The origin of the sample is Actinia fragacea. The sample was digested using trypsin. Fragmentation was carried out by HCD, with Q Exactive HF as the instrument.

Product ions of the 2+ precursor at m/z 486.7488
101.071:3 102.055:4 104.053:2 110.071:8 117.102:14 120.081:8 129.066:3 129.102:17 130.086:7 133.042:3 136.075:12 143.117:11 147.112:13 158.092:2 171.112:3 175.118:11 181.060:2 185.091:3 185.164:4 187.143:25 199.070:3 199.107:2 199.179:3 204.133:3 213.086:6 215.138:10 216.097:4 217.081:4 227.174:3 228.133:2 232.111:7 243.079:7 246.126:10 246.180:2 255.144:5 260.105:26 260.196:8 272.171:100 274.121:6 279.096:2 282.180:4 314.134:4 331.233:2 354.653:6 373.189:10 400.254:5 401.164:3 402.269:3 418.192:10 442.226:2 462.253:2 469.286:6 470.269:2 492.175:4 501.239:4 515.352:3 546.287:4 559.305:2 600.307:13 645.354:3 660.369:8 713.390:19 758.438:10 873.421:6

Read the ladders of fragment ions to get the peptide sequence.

The precursor ion (m/z 486.7488, charge 2+) has a neutral mass of 971.483 Da.

Starting from water plus a proton (19.018), the y series reads from the C-terminus:
y1 175.118: +156.100 = R
y2 272.171: +97.053 = P
y4 501.239: +229.068 = a gap, perhaps D + N
y5 600.307: +99.068 = V
y6 713.390: +113.083 = L/I
y7 873.421: +160.031 = C(+57.02)
Delta (MH+ - last y): 99.07 = V

b series, N-terminal end first, starting from the mass of a proton (1.007):
b2 260.105: +259.098 = a gap, perhaps C(+57.02) + V, or M + Q
b3 373.189: +113.084 = L/I

Partial sequence: VC[Carbamidomethyl]LV{229.068}PR. L = Leu or Ile.

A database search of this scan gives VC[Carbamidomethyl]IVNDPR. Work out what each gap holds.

- ND: calculated 229.070, observed 229.068
Calculated mass 971.486 Da; observed 971.483 Da.

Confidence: near certain
Fragment ions: 272.171 y2; 260.105 b2; 713.390 y6; 600.307 y5; 175.118 y1; 246.126 int. C[Carbamidomethyl]I-CO; 373.189 b3; 232.111 a2; 274.121 int. C[Carbamidomethyl]I; 873.421 y7; 213.086 int. DP; 255.144 y2-NH3; 501.239 y4; 185.091 int. DP-CO; 133.042 imm. C(cam); 158.092 y1-NH3; 442.226 int. IVND